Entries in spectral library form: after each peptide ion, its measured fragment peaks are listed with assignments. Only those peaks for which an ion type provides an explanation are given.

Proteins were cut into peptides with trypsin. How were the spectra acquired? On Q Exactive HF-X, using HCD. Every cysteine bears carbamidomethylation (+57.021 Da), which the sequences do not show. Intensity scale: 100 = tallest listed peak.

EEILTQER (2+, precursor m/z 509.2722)
102.057  11 a1+,
175.122  26 y1+,
231.101  27 a2+,
241.085  22 b2-H2O+,
259.096  41 b2+,
304.167  10 y2+,
354.172  18 b3-H2O+,
372.184  8 b3+,
432.228  25 y3+,
533.276  100 y4+,
629.342  10 y5-NH3+,
646.362  85 y5+,
759.450  40 y6+
Match confidence: very high

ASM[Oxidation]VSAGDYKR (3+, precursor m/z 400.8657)
131.084  59 a2+,
136.078  16 imm. Y,
159.079  36 b2+,
175.122  52 y1+,
216.102  32 internal SAG,
219.119  37 internal M[Oxidation]V-CO,
233.646  100 y3++,
235.077  36 internal SM[Oxidation],
244.096  11 internal AGD,
247.115  15 internal M[Oxidation]V,
303.219  13 y2+,
319.671  12 y5++,
331.130  9 internal SAGD,
334.148  12 internal SM[Oxidation]V,
355.192  27 y6++,
379.535  9 prec-CH4SO+++,
398.707  78 y7++,
448.242  47 y8++,
466.285  23 y3+,
521.764  13 y9++,
522.261  15 y9++ M+1,
581.308  8 y4+,
638.337  46 y5+,
709.370  39 y6+,
796.406  88 y7+,
895.470  20 y8+
Match confidence: very high

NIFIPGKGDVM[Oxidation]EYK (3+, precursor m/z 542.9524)
102.057  4 imm. E,
120.083  48 imm. F,
129.104  32 y1-H2O+,
130.088  7 y1-NH3+,
136.078  16 imm. Y,
147.115  18 y1+,
186.126  6 internal GK,
200.142  100 a2+,
228.138  22 b2+,
233.168  32 internal IF-CO,
261.162  12 internal IF,
283.180  8 internal PGK,
310.181  13 y2+,
375.206  7 b3+,
455.230  5 internal PGKGD,
493.246  5 y8++,
521.755  7 y9++,
522.266  4 y4-CH4SO+,
538.282  29 y10-CH4SO++,
561.277  5 y10-H2O++,
570.282  97 y10++,
626.820  9 y11++,
685.333  4 y5+,
700.361  3 y12++,
793.385  5 y7-CH4SO+,
1042.501  6 y9+,
1075.555  8 y10-CH4SO+,
1139.554  17 y10+
Match confidence: very high

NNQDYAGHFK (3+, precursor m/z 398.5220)
101.073  10 imm. Q,
110.073  33 imm. H,
120.083  25 imm. F,
129.104  32 y1-H2O+,
130.088  15 y1-NH3+,
136.078  100 imm. Y,
147.115  26 y1+,
195.091  15 internal GH,
207.115  14 internal YA-CO,
212.069  19 b2-NH3+,
216.127  8 y3++,
229.096  10 b2+,
235.110  7 internal YA,
243.112  6 internal NQ,
244.638  22 y4++,
251.106  28 internal DY-CO,
266.128  13 internal AGH,
279.103  6 internal DY,
280.157  34 y5++,
285.141  6 internal HF,
294.185  30 y2+,
342.160  11 internal GHF,
361.690  26 y6++,
419.205  12 y7++,
455.160  6 b4-NH3+,
472.185  7 b4+,
474.227  10 y8-H2O++,
474.723  23 y8-NH3++,
488.270  49 y4+,
559.307  52 y5+,
722.372  17 y6+,
837.398  10 y7+
Match confidence: very high

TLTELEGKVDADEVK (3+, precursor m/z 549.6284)
102.057  3 imm. E,
129.104  19 y1-H2O+,
130.088  9 y1-NH3+,
147.115  19 y1+,
186.126  4 internal GK,
187.147  100 a2+,
197.131  4 b2-H2O+,
203.105  9 internal TE-CO,
215.142  29 b2+,
231.101  21 internal TE,
243.138  5 internal EL,
246.185  13 y2+,
344.187  6 internal LTE,
357.218  3 y3-H2O+,
480.760  5 y9++,
536.278  3 y10-H2O++,
543.625  3 prec-H2O+++,
545.283  4 y10++,
561.296  6 y5+,
601.826  15 y11++,
657.341  3 y12-H2O++,
666.348  6 y12++,
676.324  9 y6+,
716.872  34 y13++,
775.394  37 y7+,
872.491  4 b8+,
960.515  10 y9+,
1089.557  6 y10+,
1202.648  4 y11+
Match confidence: very high